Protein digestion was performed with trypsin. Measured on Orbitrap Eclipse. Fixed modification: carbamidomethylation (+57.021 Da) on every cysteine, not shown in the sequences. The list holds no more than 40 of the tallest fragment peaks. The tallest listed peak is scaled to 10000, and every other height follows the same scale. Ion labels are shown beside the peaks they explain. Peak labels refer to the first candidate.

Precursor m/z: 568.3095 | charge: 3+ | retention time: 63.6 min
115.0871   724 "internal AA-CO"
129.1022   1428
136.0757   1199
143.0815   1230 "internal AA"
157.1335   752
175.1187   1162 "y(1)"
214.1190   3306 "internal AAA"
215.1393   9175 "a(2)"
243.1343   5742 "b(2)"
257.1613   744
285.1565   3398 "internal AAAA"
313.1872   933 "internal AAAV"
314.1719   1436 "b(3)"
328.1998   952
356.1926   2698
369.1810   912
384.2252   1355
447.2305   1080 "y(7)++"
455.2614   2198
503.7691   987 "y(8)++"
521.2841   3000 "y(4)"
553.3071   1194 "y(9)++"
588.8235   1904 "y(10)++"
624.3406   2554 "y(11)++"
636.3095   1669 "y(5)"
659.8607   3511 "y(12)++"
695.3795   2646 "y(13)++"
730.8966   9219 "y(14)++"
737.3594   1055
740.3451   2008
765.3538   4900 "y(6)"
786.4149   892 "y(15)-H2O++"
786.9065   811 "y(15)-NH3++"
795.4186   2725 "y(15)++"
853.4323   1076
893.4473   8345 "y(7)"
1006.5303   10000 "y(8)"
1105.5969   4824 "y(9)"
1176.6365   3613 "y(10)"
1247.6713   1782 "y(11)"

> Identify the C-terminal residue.
Arginine, R.

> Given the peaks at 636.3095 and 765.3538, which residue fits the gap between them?
Spacing 129.0443 -> glutamate (E), residue mass 129.0426.

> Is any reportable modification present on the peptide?
Modifications to report: none.

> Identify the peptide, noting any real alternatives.
LEAAAAAVIKEDQAFR, 99%

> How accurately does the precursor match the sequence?
Calc. m/z 568.3089, error +1.0 ppm.

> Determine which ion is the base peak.
m/z 1006.5303 corresponds to y(8), i.e. the last 8 residues (IKEDQAFR), charge 1+.

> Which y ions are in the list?
y1, y4, y5, y6, y7, y8, y9, y10, y11, y12, y13, y14 and y15.

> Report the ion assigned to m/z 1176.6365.
m/z 1176.6365 represents y(10), namely the last 10 residues (AVIKEDQAFR), charge 1+.